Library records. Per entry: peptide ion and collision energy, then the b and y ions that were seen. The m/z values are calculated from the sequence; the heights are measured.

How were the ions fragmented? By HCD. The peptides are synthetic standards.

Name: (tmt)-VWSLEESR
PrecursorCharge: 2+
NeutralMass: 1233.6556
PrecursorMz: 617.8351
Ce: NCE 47
mzs: [973.519, 906.432, 844.477, 720.352, 715.434, 633.320, 602.350, 520.236, 515.318, 391.194, 329.239, 262.151, 175.119]
intensities: [1, 9, 8, 8, 12, 4, 44, 5, 25, 23, 67, 100, 72]
ion: ["b6+", "y7+", "b5+", "y6+", "b4+", "y5+", "b3+", "y4+", "b2+", "y3+", "b1+", "y2+", "y1+"]

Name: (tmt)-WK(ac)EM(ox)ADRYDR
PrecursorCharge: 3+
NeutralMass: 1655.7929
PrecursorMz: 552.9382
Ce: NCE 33
mzs: [1048.497, 741.848, 715.398, 621.283, 609.310, 602.803, 586.355, 471.709, 453.209, 431.720, 416.250, 398.191, 362.672, 358.202, 305.159, 293.681, 290.146, 175.119]
intensities: [4, 25, 30, 3, 3, 3, 23, 16, 12, 9, 7, 10, 4, 8, 74, 8, 4, 100]
ion: ["b6+", "b9++", "b3+", "y9++", "y4+", "b7++", "b2+", "y7++", "y3+", "b4++", "b1+", "y6++", "y5++", "b3++", "y4++", "b2++", "y2+", "y1+"]

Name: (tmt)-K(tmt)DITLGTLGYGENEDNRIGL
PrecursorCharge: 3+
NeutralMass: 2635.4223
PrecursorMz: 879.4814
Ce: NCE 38
mzs: [1607.766, 1449.697, 1357.846, 1336.613, 1300.824, 1279.591, 1187.740, 1116.528, 1086.692, 1059.506, 1033.046, 1029.671, 930.464, 916.587, 911.012, 853.990, 816.421, 815.539, 789.469, 760.958, 702.455, 687.378, 679.426, 650.916, 594.374, 587.428, 572.352, 543.850, 515.339, 458.797, 458.309, 408.273, 351.731, 302.207, 294.218, 189.123, 132.102]
intensities: [1, 2, 2, 15, 1, 5, 4, 17, 5, 3, 1, 3, 9, 5, 1, 2, 4, 4, 3, 3, 11, 8, 28, 13, 53, 4, 73, 55, 27, 49, 10, 22, 100, 1, 2, 2, 1]
ion: ["y15+", "y13+", "b9+", "y12+", "b8+", "y11+", "b7+", "y10+", "b6+", "y9+", "b15++", "b5+", "y8+", "b4+", "b13++", "b12++", "y7+", "b3+", "b11++", "b10++", "b2+", "y6+", "b9++", "b8++", "b7++", "b1+", "y5+", "b6++", "b5++", "b4++", "y4+", "b3++", "b2++", "y3+", "b1++", "y2+", "y1+"]

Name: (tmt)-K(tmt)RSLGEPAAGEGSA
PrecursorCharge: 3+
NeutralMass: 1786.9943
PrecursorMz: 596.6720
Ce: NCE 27
mzs: [849.981, 806.465, 777.954, 713.433, 684.922, 659.299, 649.403, 613.885, 565.358, 500.837, 491.210, 472.326, 420.173, 372.268, 363.151, 234.108, 177.087]
intensities: [7, 88, 100, 59, 81, 9, 65, 6, 60, 3, 10, 1, 15, 1, 9, 47, 81]
ion: ["b13++", "b12++", "b11++", "b10++", "b9++", "y8+", "b8++", "b7++", "b6++", "b5++", "y6+", "b4++", "y5+", "b2++", "y4+", "y3+", "y2+"]

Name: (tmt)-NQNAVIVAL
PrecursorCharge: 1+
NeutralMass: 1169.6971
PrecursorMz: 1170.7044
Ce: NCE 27
mzs: [1039.610, 968.573, 869.504, 756.420, 657.352, 586.315, 472.272, 344.213]
intensities: [49, 94, 100, 97, 37, 15, 11, 7]
ion: ["b8+", "b7+", "b6+", "b5+", "b4+", "b3+", "b2+", "b1+"]

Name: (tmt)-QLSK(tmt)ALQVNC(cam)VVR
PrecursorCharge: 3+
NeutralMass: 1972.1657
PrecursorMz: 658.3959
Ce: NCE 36
mzs: [1058.578, 987.540, 900.034, 874.456, 850.500, 808.479, 800.966, 751.937, 746.398, 720.951, 708.421, 663.929, 647.329, 614.395, 558.345, 550.366, 533.286, 529.792, 493.824, 471.313, 458.305, 373.256, 358.229, 274.187, 175.119]
intensities: [28, 24, 48, 47, 32, 57, 58, 33, 26, 47, 16, 40, 19, 94, 7, 48, 6, 7, 47, 18, 30, 4, 43, 5, 100]
ion: ["y9+", "y8+", "b12++", "y7+", "b11++", "y12++", "b10++", "y11++", "y6+", "b9++", "y10++", "b8++", "y5+", "b7++", "b3+", "b6++", "y4+", "y9++", "b5++", "b2+", "b4++", "y3+", "b1+", "y2+", "y1+"]

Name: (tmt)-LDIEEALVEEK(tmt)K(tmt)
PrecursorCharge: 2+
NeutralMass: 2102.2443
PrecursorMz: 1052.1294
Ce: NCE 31
mzs: [1274.808, 1203.771, 1112.640, 1090.687, 1013.572, 991.619, 900.488, 862.576, 829.450, 823.492, 733.534, 700.408, 458.281]
intensities: [33, 33, 33, 33, 67, 67, 33, 33, 33, 67, 33, 33, 100]
ion: ["y7+", "y6+", "b8+", "y5+", "b7+", "y4+", "b6+", "y3+", "b5+", "y10++", "y2+", "b4+", "b2+"]

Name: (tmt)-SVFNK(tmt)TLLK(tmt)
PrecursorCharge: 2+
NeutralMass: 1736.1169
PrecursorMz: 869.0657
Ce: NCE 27
mzs: [1361.856, 1321.861, 1248.772, 1174.792, 1135.688, 1060.749, 1034.640, 710.968, 703.492, 681.431, 677.382, 661.434, 624.889, 602.444, 587.900, 563.339, 489.360, 416.271, 376.276, 317.202]
intensities: [38, 30, 24, 17, 12, 10, 16, 27, 23, 47, 15, 34, 11, 19, 9, 17, 33, 34, 100, 17]
ion: ["b8+", "y7+", "b7+", "y6+", "b6+", "y5+", "b5+", "y8++", "y4+", "b8++", "b4+", "y7++", "b7++", "y3+", "y6++", "b3+", "y2+", "b2+", "y1+", "b1+"]

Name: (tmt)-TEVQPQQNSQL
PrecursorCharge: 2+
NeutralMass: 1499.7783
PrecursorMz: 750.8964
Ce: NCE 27
mzs: [1241.632, 1154.600, 1040.557, 942.464, 912.499, 814.405, 784.440, 687.387, 589.294, 559.329, 460.260, 347.193, 260.160]
intensities: [8, 10, 17, 1, 21, 23, 1, 100, 3, 16, 4, 5, 8]
ion: ["b9+", "b8+", "b7+", "y8+", "b6+", "y7+", "b5+", "b4+", "y5+", "b3+", "b2+", "y3+", "y2+"]

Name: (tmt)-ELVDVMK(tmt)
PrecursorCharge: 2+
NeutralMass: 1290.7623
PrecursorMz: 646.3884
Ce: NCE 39
mzs: [933.564, 916.501, 820.480, 785.461, 721.412, 686.392, 606.385, 571.365, 507.316, 472.297, 376.276, 359.213]
intensities: [23, 14, 21, 26, 35, 100, 57, 26, 36, 52, 55, 73]
ion: ["y6+", "b6+", "y5+", "b5+", "y4+", "b4+", "y3+", "b3+", "y2+", "b2+", "y1+", "b1+"]

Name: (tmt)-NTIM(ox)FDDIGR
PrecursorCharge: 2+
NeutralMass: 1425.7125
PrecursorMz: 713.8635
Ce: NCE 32
mzs: [1252.608, 1195.587, 1083.514, 1082.503, 982.466, 967.476, 869.382, 852.449, 722.347, 575.278, 558.345, 460.251, 445.261, 345.224, 344.213, 232.140, 175.119]
intensities: [3, 2, 9, 20, 2, 7, 3, 2, 6, 2, 22, 37, 17, 100, 16, 6, 17]
ion: ["b9+", "b8+", "y9+", "b7+", "y8+", "b6+", "y7+", "b5+", "y6+", "y5+", "b3+", "y4+", "b2+", "y3+", "b1+", "y2+", "y1+"]

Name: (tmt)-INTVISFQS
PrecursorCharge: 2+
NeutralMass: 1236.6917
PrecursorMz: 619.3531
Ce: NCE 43
mzs: [857.529, 770.497, 657.413, 558.345, 457.297, 343.254, 234.108, 106.050]
intensities: [15, 24, 74, 100, 24, 22, 5, 6]
ion: ["b6+", "b5+", "b4+", "b3+", "b2+", "b1+", "y2+", "y1+"]

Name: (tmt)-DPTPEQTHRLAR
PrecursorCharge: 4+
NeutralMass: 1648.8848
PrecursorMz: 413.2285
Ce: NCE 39
mzs: [554.305, 543.298, 505.778, 442.250, 441.257, 377.228, 369.872, 359.240, 345.197, 326.704, 246.156, 175.119]
intensities: [53, 9, 22, 24, 20, 4, 5, 5, 100, 3, 3, 16]
ion: ["y9++", "b3+", "y8++", "b2+", "y7++", "y6++", "y9+++", "y3+", "b1+", "y5++", "y2+", "y1+"]